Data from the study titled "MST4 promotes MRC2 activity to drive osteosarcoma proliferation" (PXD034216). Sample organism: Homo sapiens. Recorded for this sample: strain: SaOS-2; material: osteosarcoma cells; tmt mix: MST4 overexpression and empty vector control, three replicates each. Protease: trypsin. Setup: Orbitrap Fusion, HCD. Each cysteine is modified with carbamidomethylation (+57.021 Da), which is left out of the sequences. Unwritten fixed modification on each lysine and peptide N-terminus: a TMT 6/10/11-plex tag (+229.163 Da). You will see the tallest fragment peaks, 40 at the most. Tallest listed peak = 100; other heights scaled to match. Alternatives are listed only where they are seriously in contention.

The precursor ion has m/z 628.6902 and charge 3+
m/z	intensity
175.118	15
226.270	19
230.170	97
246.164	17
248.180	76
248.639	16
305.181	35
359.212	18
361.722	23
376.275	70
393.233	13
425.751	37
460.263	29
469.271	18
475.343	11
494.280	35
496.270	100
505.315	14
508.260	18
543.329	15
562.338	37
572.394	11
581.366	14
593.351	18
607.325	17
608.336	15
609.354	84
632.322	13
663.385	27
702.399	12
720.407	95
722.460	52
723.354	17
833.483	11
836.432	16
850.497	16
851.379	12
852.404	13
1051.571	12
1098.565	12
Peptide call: EHLLQSNIGTGEK [almost certain, 99%]
Modified residues: only the fixed ones; Chemical formula: C76[13C]8H140N20[15N]2O26; Calculated mass: 1883.0518 Da; Matched intensity: 65%; Backbone bonds with an ion: 12 of 12; Protein: E3 ubiquitin-protein ligase BRE1A (RNF20, Q5VTR2); Location: 809-821; Protein's organism: Homo sapiens; Neutral mass: 1883.049 Da
Interpreted peaks: 376.275 y1, 505.315 y2, 562.338 y3, 663.385 y4, 720.407 y5, 833.483 y6, 359.212 b1, 496.270 b2, 248.639 b2++, 609.354 b3, 305.181 b3++, 361.722 b4++, 850.497 b5, 425.751 b5++, 469.271 b6++, 1051.571 b7, 702.399 y5-H2O, 460.263 b6-H2O++, 581.366 a3, 230.170 tag ion